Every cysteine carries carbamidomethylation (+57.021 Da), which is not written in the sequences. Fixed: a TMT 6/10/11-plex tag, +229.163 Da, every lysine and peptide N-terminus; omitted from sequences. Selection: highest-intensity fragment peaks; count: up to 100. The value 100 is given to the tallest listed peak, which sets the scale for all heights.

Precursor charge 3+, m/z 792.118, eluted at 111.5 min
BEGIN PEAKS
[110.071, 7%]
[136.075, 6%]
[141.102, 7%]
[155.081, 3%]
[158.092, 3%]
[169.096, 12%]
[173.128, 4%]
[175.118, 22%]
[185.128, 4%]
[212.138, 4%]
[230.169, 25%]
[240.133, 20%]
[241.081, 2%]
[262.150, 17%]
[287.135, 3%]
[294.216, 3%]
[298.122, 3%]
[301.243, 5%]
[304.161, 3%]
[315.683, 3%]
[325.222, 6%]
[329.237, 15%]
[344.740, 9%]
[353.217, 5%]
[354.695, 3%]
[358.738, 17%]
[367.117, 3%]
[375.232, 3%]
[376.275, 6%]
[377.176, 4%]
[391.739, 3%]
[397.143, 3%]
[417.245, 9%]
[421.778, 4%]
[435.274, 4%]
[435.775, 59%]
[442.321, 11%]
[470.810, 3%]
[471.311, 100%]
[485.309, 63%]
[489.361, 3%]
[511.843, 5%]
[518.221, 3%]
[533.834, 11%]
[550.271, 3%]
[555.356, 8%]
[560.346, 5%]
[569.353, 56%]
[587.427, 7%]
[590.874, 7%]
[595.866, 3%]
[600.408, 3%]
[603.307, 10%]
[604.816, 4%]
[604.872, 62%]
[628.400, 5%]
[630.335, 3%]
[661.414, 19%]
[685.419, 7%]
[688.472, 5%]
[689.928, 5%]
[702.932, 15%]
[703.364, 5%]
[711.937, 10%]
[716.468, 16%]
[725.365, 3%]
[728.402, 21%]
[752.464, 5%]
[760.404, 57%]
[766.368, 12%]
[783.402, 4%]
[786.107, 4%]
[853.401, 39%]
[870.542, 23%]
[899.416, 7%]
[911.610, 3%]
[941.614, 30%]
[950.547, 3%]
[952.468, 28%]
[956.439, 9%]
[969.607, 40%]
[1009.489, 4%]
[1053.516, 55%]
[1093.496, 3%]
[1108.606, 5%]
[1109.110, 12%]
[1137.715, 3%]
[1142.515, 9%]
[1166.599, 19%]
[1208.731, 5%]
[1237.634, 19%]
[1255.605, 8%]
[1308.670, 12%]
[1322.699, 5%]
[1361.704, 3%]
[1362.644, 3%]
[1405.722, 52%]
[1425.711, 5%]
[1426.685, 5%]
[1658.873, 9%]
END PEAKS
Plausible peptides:
1) KEPGVPAAITVSYGELER	99%
PTMs: only the fixed ones
Monoisotopic mass: 2373.3310 Da
Bonds covered: 15 of 17
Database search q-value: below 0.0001
Measured neutral mass: 2373.332 Da
Ion assignments: 175.118 = y1; 304.161 = y2; 417.245 = y3; 603.307 = y5; 766.368 = y6; 853.401 = y7; 952.468 = y8; 1053.516 = y9; 1166.599 = y10; 1237.634 = y11; 1308.670 = y12; 1405.722 = y13; 703.364 = y13^2; 1658.873 = y16; 587.427 = b1; 294.216 = b1^2; 716.468 = b2; 358.738 = b2^2; 870.542 = b4; 435.775 = b4^2; 969.607 = b5; 485.309 = b5^2; 533.834 = b6^2; 569.353 = b7^2; 1208.731 = b8; 604.872 = b8^2; 661.414 = b9^2; 711.937 = b10^2; 158.092 = y1-NH3; 287.135 = y2-NH3; 560.346 = b7-H2O^2; 595.866 = b8-H2O^2; 702.932 = b10-H2O^2; 752.464 = b11-H2O^2; 688.472 = a2; 941.614 = a5; 786.107 = precursor-H2O^3; 141.102 = internal PA-CO; 155.081 = internal PG; 169.096 = internal PA; 185.128 = internal AI; 240.133 = internal PAA; 353.217 = internal PAAI; 136.075 = immonium Y; 230.169 = cleaved tag

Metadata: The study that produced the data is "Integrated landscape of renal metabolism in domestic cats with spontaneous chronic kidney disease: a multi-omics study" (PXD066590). organism=Felis catus. Sample conditions: material: kidney cortex. Proteins were proteolysed with trypsin. The mass spectrometer used for acquisition was Orbitrap Fusion Lumos.